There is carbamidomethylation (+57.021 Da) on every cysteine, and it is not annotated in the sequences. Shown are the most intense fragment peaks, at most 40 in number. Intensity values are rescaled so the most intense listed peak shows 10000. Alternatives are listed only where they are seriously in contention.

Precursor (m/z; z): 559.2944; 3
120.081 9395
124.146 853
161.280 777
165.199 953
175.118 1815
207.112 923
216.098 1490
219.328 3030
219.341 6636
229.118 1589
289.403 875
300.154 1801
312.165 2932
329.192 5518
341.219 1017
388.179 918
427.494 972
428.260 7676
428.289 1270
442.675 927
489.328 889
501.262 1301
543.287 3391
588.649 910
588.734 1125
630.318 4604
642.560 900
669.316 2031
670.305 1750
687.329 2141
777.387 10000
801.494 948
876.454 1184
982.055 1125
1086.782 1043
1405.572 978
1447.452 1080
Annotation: 175.12 is y1 +R, 329.19 is y3 +PG, 428.26 is y4 +V, 543.29 is y5 +D, 630.32 is y6 +S, 777.39 is y7 +F, 876.45 is y8 +V, 216.10 is b2 +TN, 388.18 is b4 +TA, 501.26 is b5 +L, 687.33 is b7 +AD, 312.17 is y3-17, 669.32 is b7-18, 670.31 is b7-17, 229.12 is internal DL, 300.15 is internal LAD, 120.08 is F immonium
Proposed peptides:
  TNTALADLVFSDVPGR, 99%
Modified residues: none | Formula: C73H118N20O25 | Precursor mass error: +2.2 ppm | Bond coverage: 11 of 15 | Precursor neutral mass: 1674.861 Da | Order taken from the database: T1-N2, T3-A4, A6-D7, P14-G15

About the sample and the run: Sample conditions: organism: Homo sapiens; material: ancient dental calculus; protein fraction: insoluble (GuHCl). Enzymatic digestion was performed using trypsin.